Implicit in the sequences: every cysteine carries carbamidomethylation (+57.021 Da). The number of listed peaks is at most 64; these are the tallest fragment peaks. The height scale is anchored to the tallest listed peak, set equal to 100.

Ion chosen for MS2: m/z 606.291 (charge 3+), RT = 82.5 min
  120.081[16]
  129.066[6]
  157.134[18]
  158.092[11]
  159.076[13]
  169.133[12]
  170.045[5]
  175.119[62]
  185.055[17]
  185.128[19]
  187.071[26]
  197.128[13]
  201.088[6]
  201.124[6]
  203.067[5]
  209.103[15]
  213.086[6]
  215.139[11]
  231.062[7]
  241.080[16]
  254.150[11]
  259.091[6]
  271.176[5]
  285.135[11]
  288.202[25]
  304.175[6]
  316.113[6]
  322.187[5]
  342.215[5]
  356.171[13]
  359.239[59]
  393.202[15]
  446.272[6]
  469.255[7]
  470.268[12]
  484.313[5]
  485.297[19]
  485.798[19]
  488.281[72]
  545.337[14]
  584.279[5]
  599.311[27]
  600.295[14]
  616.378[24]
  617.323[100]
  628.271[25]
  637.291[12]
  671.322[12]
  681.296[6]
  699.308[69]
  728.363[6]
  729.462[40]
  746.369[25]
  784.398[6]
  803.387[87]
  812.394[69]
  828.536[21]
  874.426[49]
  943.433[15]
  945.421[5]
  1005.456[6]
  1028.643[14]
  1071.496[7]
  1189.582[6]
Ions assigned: Imm-F at 120.081, int(AG) at 129.066, y1-NH3 at 158.092, int(GE-CO) at 159.076, y1 at 175.119, int(GE) at 187.071, int(EA) at 201.088, a2 at 203.067, int(HA) at 209.103, b2 at 231.062, int(EE-H2O) at 241.080, int(EE) at 259.091, y2-NH3 at 271.176, int(FH) at 285.135, y2 at 288.202, int(GEE) at 316.113, int(HAL) at 322.187, y3-NH3 at 342.215, int(FHA) at 356.171, y3 at 359.239, int(LFHA) at 469.255, y4-H2O at 470.268, y4 at 488.281, y5-H2O at 599.311, y5 at 617.323, b5 at 628.271, a6 at 671.322, b6-H2O at 681.296, b6 at 699.308, y6 at 746.369, a7 at 784.398, y7 at 803.387, b7 at 812.394, y8 at 874.426, b8 at 943.433, y9 at 1005.456, b10 at 1071.496, y11 at 1189.582
Candidates, best first:
1) DDLFHALMAGEEEALR | confident
PTMs: none | Theoretical neutral mass: 1815.8461 Da | Matched intensity: 73% | Cleavages seen: 12 of 15 | Order not shown by the fragments: L3-H5
Further peaks fit a co-eluting peptide: LASLVIAVLTGR (2+), giving b2 at 185.128, y4 at 446.272, b5 at 484.313, y5 at 545.337, y6 at 616.378, y7 at 729.462, y8 at 828.536, y10 at 1028.643

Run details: The sample comes from Mycobacterium tuberculosis TBR27. Conditions of this sample: material: inner membrane domain fraction; medium: Middlebrook 7H9 with OADC. Protease used: trypsin. The spectra were recorded on Q Exactive.